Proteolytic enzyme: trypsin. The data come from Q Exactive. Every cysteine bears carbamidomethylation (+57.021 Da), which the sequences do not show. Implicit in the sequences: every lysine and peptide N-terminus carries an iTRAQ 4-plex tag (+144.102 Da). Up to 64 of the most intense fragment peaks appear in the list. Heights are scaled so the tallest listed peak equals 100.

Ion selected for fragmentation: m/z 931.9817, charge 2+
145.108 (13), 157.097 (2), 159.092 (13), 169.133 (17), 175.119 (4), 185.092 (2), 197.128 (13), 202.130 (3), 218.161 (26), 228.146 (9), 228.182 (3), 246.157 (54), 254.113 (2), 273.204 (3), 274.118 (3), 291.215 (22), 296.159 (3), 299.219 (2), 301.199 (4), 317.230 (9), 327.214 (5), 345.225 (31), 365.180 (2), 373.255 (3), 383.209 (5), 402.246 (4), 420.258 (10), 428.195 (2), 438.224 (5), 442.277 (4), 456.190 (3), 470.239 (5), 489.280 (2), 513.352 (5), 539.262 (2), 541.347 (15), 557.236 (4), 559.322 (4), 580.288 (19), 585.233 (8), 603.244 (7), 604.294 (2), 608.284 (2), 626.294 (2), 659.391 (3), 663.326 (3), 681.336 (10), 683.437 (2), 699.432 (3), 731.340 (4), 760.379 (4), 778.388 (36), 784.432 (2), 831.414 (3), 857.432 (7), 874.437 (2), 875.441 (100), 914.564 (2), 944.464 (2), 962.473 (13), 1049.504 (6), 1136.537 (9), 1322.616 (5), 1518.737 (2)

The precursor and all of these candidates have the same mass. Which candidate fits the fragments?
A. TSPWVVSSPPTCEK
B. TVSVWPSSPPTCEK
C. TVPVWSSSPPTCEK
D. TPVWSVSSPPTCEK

C
The b and y ions that match come to 9 for A, 11 for B, 15 for C and 10 for D.

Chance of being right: 0.99
Fragment assignments:
ion	m/z
tag ion	145.108
internal SP-CO	157.097
imm. W	159.092
internal VP-CO	169.133
internal SP	185.092
internal VP	197.128
a1	218.161
b1	246.157
y1-H2O	273.204
internal WS	274.118
y1	291.215
internal PPT	296.159
a2	317.230
b2-H2O	327.214
b2	345.225
internal PVW	383.209
y2-H2O	402.246
y2	420.258
b3	442.277
internal PPTC	456.190
internal PVWS	470.239
a4	513.352
b4	541.347
y3	580.288
internal PPTCE	585.233
y4-H2O	663.326
y4	681.336
y5-H2O	760.379
y5	778.388
y6-H2O	857.432
y6	875.441
y7-H2O	944.464
y7	962.473
y8	1049.504
y9	1136.537
y10	1322.616
y12	1518.737